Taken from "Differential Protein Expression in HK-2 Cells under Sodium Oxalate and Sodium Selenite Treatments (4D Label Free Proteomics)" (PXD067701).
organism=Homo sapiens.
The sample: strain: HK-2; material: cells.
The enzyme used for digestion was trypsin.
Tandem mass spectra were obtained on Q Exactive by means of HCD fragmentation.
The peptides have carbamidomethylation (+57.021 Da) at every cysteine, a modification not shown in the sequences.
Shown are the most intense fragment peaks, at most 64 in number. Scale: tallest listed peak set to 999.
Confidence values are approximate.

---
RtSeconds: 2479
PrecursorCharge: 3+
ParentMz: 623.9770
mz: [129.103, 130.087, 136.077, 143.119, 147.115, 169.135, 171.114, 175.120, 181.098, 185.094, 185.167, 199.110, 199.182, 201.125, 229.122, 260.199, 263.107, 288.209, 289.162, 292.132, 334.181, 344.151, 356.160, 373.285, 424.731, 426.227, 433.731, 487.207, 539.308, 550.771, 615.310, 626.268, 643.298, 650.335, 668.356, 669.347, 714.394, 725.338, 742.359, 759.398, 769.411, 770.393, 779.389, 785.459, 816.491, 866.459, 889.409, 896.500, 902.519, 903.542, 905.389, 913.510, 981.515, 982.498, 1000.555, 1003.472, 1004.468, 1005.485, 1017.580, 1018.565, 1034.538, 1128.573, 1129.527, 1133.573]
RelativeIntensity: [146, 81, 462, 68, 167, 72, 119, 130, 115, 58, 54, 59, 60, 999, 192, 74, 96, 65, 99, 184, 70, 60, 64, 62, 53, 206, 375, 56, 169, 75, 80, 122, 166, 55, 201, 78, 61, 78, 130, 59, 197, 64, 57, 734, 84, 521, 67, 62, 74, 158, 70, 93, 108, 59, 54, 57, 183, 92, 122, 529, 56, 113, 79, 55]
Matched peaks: 175.120 y1, 289.162 y2, 426.227 y3, 539.308 y4, 668.356 y5, 769.411 y6, 866.459 y7, 433.731 y7^2, 1128.573 y9, 643.298 b7, 742.359 b8, 889.409 b9, 1004.468 b10, 650.335 y5-18, 424.731 y7-18^2, 626.268 b7-17, 725.338 b8-17, 169.135 a2, 356.160 internal PSGN
Suggested sequence: VPSGNMGVFDPTEIHNR
Estimated confidence: firm, 99%
Molecular formula: C80H124N24O26S
Error: +13.5 ppm
Cleavages seen: 10 of 16
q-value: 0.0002
Organism: Homo sapiens
Termini: one end was not made by the enzyme
Stretches of unproven order: V1-G7